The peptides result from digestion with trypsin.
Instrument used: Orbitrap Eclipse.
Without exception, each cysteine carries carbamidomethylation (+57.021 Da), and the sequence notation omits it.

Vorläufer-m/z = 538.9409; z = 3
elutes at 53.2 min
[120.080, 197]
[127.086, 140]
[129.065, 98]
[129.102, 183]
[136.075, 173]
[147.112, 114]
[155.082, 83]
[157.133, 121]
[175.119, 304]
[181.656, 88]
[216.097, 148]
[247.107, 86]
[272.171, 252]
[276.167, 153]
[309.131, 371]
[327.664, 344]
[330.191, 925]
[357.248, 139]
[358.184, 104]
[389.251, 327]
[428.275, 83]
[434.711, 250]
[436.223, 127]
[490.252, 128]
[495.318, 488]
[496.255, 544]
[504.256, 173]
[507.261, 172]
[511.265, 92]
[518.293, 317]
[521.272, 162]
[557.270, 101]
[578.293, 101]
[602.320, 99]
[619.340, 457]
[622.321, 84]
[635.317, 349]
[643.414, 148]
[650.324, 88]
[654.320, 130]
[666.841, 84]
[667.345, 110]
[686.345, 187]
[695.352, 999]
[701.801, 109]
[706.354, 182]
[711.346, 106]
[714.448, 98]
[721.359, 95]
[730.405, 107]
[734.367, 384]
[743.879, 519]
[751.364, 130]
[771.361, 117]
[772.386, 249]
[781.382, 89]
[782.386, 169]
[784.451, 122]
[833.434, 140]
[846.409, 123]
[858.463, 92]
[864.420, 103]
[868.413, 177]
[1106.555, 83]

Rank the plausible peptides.
AGPGERVDVDTEITR
Match probability: 99%

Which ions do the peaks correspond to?
129.065 b2; 175.119 y1; 276.167 y2; 389.251 y3; 496.255 y13+++; 518.293 y4; 602.320 y10++; 619.340 y5; 650.324 b7-NH3; 654.320 internal PGERVD; 666.841 y11++; 667.345 y11++ isotope; 686.345 y12-H2O++; 695.352 y12++; 734.367 y6; 743.879 y13++; 772.386 y14++; 782.386 b8; 833.434 y7; 864.420 b9-NH3
Likely also present: TNVGHLESAAGAASMAK, 3+, precursor 538.93. Ions: 147.112 y1; 216.097 b2; 436.223 y4; 507.261 y5; 578.293 y6; 635.317 y7; 706.354 y8; 1106.555 y12